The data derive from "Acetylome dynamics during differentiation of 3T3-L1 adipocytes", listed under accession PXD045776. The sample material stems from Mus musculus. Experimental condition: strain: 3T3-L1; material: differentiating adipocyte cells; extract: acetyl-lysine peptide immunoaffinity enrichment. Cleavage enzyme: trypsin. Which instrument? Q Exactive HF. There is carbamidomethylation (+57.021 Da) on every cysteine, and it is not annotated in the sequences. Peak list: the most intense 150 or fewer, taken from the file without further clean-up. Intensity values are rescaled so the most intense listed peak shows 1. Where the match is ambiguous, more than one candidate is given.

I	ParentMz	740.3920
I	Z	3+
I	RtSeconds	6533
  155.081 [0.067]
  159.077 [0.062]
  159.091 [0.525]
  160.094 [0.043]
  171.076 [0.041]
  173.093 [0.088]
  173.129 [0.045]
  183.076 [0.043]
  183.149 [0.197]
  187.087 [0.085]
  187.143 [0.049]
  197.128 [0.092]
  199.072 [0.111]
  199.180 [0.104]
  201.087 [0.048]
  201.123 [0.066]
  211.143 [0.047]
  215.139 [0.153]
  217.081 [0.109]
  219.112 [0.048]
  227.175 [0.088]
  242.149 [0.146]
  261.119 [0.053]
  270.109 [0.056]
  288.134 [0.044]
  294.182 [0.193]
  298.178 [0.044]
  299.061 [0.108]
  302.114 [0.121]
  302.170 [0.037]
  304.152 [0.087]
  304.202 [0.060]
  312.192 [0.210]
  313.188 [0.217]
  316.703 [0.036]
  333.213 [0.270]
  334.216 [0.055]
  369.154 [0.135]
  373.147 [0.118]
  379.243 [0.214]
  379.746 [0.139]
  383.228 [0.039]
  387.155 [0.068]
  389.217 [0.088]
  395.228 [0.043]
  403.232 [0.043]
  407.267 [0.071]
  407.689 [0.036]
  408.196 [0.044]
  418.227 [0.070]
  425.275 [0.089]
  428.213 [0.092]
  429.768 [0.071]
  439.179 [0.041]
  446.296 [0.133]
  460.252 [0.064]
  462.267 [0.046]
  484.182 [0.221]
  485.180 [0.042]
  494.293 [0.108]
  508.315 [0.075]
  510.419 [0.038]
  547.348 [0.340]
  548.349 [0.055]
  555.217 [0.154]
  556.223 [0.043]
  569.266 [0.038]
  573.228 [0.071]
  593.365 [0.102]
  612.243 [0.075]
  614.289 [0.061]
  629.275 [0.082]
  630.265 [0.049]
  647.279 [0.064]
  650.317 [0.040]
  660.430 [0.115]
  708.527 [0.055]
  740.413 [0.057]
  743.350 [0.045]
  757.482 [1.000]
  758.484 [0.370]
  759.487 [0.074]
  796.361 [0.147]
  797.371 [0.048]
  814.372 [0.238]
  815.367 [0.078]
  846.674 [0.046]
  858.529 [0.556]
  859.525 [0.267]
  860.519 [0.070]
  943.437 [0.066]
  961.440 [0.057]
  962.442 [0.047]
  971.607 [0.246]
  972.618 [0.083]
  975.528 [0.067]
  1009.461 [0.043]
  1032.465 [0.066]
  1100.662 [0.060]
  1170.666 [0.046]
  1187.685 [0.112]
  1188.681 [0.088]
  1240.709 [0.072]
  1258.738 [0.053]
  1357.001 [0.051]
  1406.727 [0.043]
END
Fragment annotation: 333.213 [y3] | 446.296 [y4] | 547.348 [y5] | 660.430 [y6] | 757.482 [y7] | 379.243 [y7++] | 858.529 [y8] | 429.768 [y8++] | 971.607 [y9] | 1100.662 [y10] | 1187.685 [y11] | 1258.738 [y12] | 201.087 [b2] | 573.228 [b5] | 814.372 [b7] | 407.689 [b7++] | 961.440 [b8] | 1032.465 [b9] | 215.139 [y4-NH3++] | 1170.666 [y11-NH3] | 1240.709 [y12-H2O] | 183.076 [b2-H2O] | 369.154 [b3-H2O] | 484.182 [b4-H2O] | 555.217 [b5-H2O] | 612.243 [b6-H2O] | 796.361 [b7-H2O] | 943.437 [b8-H2O] | 173.093 [a2] | 159.077 [internal AS] | 173.129 [internal IS-CO] | 183.149 [internal PI-CO] | 199.072 [internal SE-H2O] | 201.123 [internal IS] | 211.143 [internal PI] | 217.081 [internal SE] | 219.112 [internal FA] | 242.149 [internal GK[+56.0262]] | 294.182 [internal ITP-H2O] | 302.114 [internal WD] | 302.170 [internal TIS] | 312.192 [internal ITP] | 313.188 [internal AGK[+56.0262]] | 389.217 [internal GK[+56.0262]F] | 403.232 [internal K[+56.0262]FA] | 425.275 [internal ITPI] | 428.213 [internal DAGK[+56.0262]] | 460.252 [internal AGK[+56.0262]F] | 159.091 [imm W] | 160.094 [imm W M+1] | 334.216 [y3 M+1] | 379.746 [y7++ M+1] | 485.180 [b4-H2O M+1] | 548.349 [y5 M+1] | 556.223 [b5-H2O M+1] | 758.484 [y7 M+1] | 759.487 [y7 M+2] | 797.371 [b7-H2O M+1] | 859.525 [y8 M+1] | 962.442 [b8 M+1] | 972.618 [y9 M+1] | 1188.681 [y11 M+1]
Assignment: EAWDAGK[+56.0262]FASEITPITISVK
Confidence: fairly confident
Next best: nothing close
Mods: propionylation on K7
Elemental formula: C102H159N23O32
Theoretical neutral mass: 2218.1522 Da
Mass error: +0.9 ppm
Intensity explained: 76%
Cleavages seen: 13 of 19
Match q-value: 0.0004
Protein match: Acetyl-CoA acetyltransferase, mitochondrial (Acat1, Q8QZT1)
Protein positions: 221-240
Organism: Mus musculus